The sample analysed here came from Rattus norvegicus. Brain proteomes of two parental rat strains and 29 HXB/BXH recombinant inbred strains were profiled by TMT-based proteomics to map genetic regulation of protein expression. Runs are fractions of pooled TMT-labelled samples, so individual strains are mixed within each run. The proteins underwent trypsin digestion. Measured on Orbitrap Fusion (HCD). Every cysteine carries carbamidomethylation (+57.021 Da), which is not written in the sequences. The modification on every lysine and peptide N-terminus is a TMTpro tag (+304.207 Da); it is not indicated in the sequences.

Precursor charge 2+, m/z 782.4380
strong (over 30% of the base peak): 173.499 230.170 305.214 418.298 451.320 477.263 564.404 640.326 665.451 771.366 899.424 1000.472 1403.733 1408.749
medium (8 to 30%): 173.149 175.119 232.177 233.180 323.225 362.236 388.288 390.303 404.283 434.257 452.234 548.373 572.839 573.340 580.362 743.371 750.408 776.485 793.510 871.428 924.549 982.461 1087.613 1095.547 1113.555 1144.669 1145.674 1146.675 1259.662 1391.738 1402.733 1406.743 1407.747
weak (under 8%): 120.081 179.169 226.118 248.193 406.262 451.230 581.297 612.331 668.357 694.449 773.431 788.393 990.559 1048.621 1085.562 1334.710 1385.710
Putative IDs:
  GDYMQTLK (prob. 99%)
Precursor error: -0.6 ppm
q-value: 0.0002
Observed mass: 1562.861 Da
Residues the ladder does not order: none
Fragment matches: 305.214: cleaved tag, 362.236: b1, 451.320: y1, 477.263: b2, 564.404: y2, 612.331: a3, 640.326: b3, 665.451: y3, 743.371: a4, 771.366: b4, 773.431: parent-18^2+, 776.485: y4-17, 793.510: y4, 871.428: a5, 899.424: b5, 924.549: y5, 982.461: b6-18, 1000.472: b6, 1085.562: a7, 1087.613: y6, 1095.547: b7-18, 1113.555: b7